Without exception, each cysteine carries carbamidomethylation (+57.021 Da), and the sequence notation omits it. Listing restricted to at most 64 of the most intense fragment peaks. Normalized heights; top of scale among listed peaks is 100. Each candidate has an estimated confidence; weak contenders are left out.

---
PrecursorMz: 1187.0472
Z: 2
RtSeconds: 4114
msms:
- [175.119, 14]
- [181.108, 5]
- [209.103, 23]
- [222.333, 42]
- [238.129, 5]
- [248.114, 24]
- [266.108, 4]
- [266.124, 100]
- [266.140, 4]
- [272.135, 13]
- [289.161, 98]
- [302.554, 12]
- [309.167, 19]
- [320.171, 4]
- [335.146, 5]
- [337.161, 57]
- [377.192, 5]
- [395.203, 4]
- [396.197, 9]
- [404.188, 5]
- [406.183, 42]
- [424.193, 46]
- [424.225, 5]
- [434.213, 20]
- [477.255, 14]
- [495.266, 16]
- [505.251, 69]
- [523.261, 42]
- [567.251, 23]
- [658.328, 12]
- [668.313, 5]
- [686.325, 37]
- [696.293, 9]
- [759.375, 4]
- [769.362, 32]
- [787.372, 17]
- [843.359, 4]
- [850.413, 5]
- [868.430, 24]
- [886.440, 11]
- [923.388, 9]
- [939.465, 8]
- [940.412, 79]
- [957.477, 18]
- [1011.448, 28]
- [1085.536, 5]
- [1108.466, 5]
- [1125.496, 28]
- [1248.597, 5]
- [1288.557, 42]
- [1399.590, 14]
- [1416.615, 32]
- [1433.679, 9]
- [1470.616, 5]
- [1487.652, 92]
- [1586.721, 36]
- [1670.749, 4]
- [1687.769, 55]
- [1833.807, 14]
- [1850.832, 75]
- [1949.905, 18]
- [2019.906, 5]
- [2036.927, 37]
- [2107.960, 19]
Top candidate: AGHASVYTVAQYNAPFEYDNR
Reliability: 99%
Calculated monoisotopic mass: 2372.0822 Da | Mass error: -1.0 ppm | Bonds covered: 18 of 20 | From protein: Heme-binding protein 2 (KK1_026527, A0A151SA36) | Protein's organism: Cajanus cajan | Observed mass: 2372.080 Da | Order not fixed by the main ion series: A1-H3
Ions assigned: b3 = 266.124; y2 = 289.161; y12 = 1487.652; y7 = 940.412; y15 = 1850.832; b6-H2O = 505.251; b4 = 337.161; y14 = 1687.769; b5 = 424.193; y10 = 1288.557; b6 = 523.261; b5-H2O = 406.183; b7 = 686.325; y17 = 2036.927; y13 = 1586.721; y11 = 1416.615; b8-H2O = 769.362; y8 = 1011.448; y9 = 1125.496; b9-H2O = 868.430; b3-H2O = 248.114; y4 = 567.251; int(HA) = 209.103; y18 = 2107.960; a4 = 309.167; y16 = 1949.905; b10 = 957.477; b8 = 787.372; a6 = 495.266; y11-NH3 = 1399.590; y15-NH3 = 1833.807; y1 = 175.119; y2-NH3 = 272.135; a7 = 658.328; b9 = 886.440; a5 = 396.197; y7-NH3 = 923.388; b14 = 1433.679; y5 = 696.293; b10-H2O = 939.465; y12-NH3 = 1470.616; y9-NH3 = 1108.466; b12 = 1248.597; a3 = 238.129; y17-NH3 = 2019.906; b7-H2O = 668.313; y3 = 404.188; b11 = 1085.536; int(HA-CO) = 181.108; a8 = 759.375; y14-NH3 = 1670.749; int(HASV) = 395.203; y6 = 843.359

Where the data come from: Sample species: Cajanus cajan. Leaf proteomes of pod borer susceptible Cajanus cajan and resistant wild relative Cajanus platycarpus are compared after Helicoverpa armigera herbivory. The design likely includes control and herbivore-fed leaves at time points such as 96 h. Experimental condition: material: leaf. The peptides come from proteins digested with trypsin. Source instrument: Q Exactive HF.